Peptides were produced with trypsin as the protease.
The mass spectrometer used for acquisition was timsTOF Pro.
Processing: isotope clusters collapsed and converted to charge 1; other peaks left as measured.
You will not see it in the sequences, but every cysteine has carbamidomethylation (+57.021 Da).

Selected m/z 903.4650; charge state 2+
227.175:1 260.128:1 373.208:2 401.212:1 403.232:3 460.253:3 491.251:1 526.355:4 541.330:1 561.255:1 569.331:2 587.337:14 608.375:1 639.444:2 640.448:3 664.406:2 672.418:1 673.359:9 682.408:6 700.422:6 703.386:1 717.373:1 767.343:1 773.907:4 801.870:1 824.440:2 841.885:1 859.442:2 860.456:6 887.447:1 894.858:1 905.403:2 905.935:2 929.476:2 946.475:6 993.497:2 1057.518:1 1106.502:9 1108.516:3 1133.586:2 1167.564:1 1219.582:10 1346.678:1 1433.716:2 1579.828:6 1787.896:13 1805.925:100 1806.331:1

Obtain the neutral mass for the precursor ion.
1804.915 Da, found by subtracting 1.00728 from the m/z and multiplying the difference by 2.

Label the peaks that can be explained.
y4 460.253
y6 673.359
y7 859.442
y8 946.475
y9 1106.502
y10 1219.582
y11 1433.716
y11 2+ 717.373
y12 2+ 773.907
y13 2+ 824.440
b3 260.128
b4 373.208
b5 587.337
b6 700.422
b7 860.456
b9 1133.586
b11 1346.678
b5-H2O 569.331
b6-H2O 682.408
b8-H2O 929.476
parent 1805.925

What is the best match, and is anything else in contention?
{"SATLK(hib)ICSWNVDGLR": "strong"}